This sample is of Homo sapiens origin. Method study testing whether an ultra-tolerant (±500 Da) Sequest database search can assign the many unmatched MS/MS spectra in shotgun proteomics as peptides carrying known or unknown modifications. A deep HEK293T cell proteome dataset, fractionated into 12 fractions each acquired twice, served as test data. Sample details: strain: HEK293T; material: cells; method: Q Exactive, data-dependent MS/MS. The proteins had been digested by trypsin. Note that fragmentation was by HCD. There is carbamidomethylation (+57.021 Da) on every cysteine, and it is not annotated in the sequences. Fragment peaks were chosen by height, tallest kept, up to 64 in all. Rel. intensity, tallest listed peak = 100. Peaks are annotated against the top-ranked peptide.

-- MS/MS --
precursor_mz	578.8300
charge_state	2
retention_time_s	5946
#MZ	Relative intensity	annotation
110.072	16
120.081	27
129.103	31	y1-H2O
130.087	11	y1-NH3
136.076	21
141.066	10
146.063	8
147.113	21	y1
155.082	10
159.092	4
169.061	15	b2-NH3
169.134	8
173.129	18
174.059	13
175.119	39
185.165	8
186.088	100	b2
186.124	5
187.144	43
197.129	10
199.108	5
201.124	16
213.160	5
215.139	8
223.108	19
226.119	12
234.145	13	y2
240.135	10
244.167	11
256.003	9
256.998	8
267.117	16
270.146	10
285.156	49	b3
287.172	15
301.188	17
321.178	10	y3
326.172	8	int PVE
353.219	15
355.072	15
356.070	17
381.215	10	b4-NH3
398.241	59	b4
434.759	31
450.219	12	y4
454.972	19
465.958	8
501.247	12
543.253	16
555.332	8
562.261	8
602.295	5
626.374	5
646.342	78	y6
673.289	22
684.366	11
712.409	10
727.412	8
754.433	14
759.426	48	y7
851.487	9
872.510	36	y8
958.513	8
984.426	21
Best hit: ANVILPVESSK
Posterior probability: 90%
Formula: C51H89N13O17
Monoisotopic mass: 1155.6499 Da
Intensity explained: 43%
Precursor neutral mass: 1155.645 Da
Order not shown by the fragments: A1-N2, P6-V7